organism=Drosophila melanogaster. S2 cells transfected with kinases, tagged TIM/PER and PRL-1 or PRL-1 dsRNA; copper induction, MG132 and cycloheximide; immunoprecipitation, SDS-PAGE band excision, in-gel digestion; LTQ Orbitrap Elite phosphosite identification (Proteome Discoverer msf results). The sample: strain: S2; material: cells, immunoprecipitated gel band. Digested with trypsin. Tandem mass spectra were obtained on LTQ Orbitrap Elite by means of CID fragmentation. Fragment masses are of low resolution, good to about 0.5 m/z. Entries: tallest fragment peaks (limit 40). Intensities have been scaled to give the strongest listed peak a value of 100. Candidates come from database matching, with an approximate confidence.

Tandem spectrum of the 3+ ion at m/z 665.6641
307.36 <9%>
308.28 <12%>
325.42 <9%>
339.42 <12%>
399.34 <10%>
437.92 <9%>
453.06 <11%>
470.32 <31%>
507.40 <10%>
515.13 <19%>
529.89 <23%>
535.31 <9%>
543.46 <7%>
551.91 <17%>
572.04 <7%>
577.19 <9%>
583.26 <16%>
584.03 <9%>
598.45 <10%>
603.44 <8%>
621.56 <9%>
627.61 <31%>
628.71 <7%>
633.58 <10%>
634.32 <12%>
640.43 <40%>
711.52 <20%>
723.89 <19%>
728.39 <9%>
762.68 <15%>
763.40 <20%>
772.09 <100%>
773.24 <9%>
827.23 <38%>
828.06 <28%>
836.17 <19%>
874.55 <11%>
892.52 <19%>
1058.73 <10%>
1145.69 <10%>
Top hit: NPIQPHYSPSYAGIAHSR (0.99)
Modified residues: none
Formula: C89H131N27O26
Precursor error: -2.7 ppm
Explained intensity: 58%
Organism: Drosophila melanogaster
Order not shown by the fragments: N1-P2, P5-Y7, P9-S10, H16-R18
Matched peaks:
307.36 <9%> none
308.28 <12%> b3-17
325.42 <9%> b3
339.42 <12%> none
399.34 <10%> y3
437.92 <9%> y8^2+
453.06 <11%> none
470.32 <31%> y4
507.40 <10%> none
515.13 <19%> y14^3+
529.89 <23%> y10^2+
535.31 <9%> none
543.46 <7%> none
551.91 <17%> none
572.04 <7%> none
577.19 <9%> none
583.26 <16%> y5
584.03 <9%> none
598.45 <10%> none
603.44 <8%> none
621.56 <9%> none
627.61 <31%> none
628.71 <7%> none
633.58 <10%> none
634.32 <12%> none
640.43 <40%> y6
711.52 <20%> y7
723.89 <19%> none
728.39 <9%> none
762.68 <15%> none
763.40 <20%> none
772.09 <100%> y14^2+
773.24 <9%> none
827.23 <38%> y15-18^2+
828.06 <28%> none
836.17 <19%> y15^2+
874.55 <11%> y8
892.52 <19%> y16^2+
1058.73 <10%> y10
1145.69 <10%> y11